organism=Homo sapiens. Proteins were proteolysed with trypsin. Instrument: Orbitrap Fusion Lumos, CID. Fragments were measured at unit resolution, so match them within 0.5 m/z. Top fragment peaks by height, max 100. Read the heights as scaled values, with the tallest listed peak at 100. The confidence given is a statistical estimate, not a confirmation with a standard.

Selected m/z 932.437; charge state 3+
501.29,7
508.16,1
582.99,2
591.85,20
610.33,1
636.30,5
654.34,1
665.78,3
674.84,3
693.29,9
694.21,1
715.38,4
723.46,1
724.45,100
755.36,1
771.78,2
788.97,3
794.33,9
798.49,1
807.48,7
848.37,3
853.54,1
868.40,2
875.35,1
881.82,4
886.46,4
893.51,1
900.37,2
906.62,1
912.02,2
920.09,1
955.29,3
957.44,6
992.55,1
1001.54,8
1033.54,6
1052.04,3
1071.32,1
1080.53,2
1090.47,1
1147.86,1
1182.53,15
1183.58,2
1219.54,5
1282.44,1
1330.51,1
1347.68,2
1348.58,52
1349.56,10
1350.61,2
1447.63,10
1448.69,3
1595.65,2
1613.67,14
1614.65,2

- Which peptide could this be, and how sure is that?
  (tmt)-SPSPGSGSFGEEPPAPQYTGPFC(cam)GR, 99%

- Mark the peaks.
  {"y(13)++": 724.45, "b(12)+": 1348.58, "y(10)++": 591.85, "y(10)+": 1182.53, "b(15)+": 1613.67, "y(13)+": 1447.63, "b(12)+ isotope": 1349.56, "y(6)+": 693.29, "y(7)+": 794.33, "b(18)++": 1001.54, "b(15)++": 807.48, "b(3)+": 501.29, "y(8)+": 957.44, "b(9)+": 1033.54, "b(11)+": 1219.54, "y(5)+": 636.30, "y(16)++": 881.82, "b(8)+": 886.46, "y(13)+ isotope": 1448.69, "b(12)++": 674.84, "b(19)++": 1052.04, "y(14)++": 788.97, "b(12)-H2O++": 665.78, "y(17)++": 955.29, "y(10)+ isotope": 1183.58, "b(20)++": 1080.53, "b(14)++": 771.78, "b(15)+ isotope": 1614.65, "y(6)+ isotope": 694.21}

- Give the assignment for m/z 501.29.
  Identity of m/z 501.29: b(3)+ - the first 3 residues (SPS), charge 1+.

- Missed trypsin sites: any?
  Missed sites: 0.